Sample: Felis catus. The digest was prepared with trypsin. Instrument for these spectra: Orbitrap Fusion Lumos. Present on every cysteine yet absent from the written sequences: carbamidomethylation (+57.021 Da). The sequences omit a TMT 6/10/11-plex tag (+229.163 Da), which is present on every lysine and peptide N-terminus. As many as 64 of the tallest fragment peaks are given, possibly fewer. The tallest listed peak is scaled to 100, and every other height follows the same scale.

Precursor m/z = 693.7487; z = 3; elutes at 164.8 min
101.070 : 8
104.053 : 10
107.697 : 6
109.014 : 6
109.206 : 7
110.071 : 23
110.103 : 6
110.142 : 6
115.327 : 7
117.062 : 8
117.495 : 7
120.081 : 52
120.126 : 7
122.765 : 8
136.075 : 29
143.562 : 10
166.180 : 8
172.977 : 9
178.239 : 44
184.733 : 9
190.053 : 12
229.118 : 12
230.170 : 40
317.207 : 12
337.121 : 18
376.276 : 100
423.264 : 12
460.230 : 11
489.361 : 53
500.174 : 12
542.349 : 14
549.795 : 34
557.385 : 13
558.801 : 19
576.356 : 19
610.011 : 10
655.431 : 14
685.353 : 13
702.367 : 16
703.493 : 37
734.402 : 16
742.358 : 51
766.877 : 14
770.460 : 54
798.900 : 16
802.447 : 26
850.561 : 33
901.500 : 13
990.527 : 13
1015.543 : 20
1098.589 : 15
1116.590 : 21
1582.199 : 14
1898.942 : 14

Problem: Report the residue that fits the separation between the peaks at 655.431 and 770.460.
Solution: Gap of 115.029 observed, consistent with residue mass 115.027 for aspartate (D).

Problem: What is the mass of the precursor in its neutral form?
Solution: Take the m/z, subtract 1.00728, multiply what remains by 3, and you get 2078.224 Da.

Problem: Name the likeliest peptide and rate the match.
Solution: QALIDMNTLFTLLK
Estimated confidence: 99%

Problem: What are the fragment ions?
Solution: 101.070 = immonium Q, 104.053 = immonium M, 120.081 = immonium F, 229.118 = int. ID, 230.170 = whole tag, 376.276 = y(1), 489.361 = y(2), 542.349 = b(3), 655.431 = b(4), 703.493 = y(4), 770.460 = b(5), 850.561 = y(5), 901.500 = b(6), 1015.543 = b(7), 1098.589 = b(8)-H2O, 1116.590 = b(8)

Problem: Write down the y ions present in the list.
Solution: y1, y2, y4 and y5.

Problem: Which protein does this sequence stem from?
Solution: Iron-sulfur clusters transporter ABCB7, mitochondrial (ABCB7, A0ABI7VSJ8), residues 410 to 423.